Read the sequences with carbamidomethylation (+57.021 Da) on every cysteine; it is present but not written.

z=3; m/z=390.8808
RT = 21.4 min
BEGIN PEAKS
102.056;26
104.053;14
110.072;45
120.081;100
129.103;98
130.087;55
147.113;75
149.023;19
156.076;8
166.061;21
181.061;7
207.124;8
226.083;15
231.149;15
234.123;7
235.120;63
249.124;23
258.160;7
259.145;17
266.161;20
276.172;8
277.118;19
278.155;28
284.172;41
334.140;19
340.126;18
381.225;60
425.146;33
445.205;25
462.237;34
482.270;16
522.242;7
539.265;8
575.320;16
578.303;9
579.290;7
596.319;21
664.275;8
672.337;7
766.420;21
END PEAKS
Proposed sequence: KFEGLNTPHK
Confidence: 0.99
Other candidates: none
Precursor mass error: +1.1 ppm | Intensity explained: 80% | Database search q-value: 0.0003 | Measured neutral mass: 1169.621 Da | Order not fixed by the main ion series: K1-F2
Peak labels:
- 120.08: immonium F
- 129.10: y1-H2O
- 147.11: y1
- 235.12: int(PH)
- 381.23: y3
- 130.09: y1-NH3
- 110.07: immonium H
- 284.17: y2
- 462.24: b4
- 102.06: immonium E
- 445.21: b4-NH3
- 249.12: int(FE-CO)
- 596.32: y5
- 766.42: y7
- 266.16: y2-H2O
- 334.14: int(FEG)
- 277.12: int(FE)
- 259.15: b2-NH3
- 482.27: y4
- 575.32: b5
- 578.30: y5-H2O
- 207.12: int(PH-CO)
- 276.17: b2
- 258.16: b2-H2O
- 579.29: y5-NH3
- 672.34: b6-NH3

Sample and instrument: The specimen is from Bacillus amyloliquefaciens. Experimental condition: strain: Ba168 (CGMCC 6462); material: culture supernatant proteins; medium: inorganic nitrogen medium (glucose, ammonium sulfate); time: 72 h; extract: ammonium sulfate precipitate, tryptic digest. Proteins were subjected to digestion with trypsin. These spectra were measured on Q Exactive.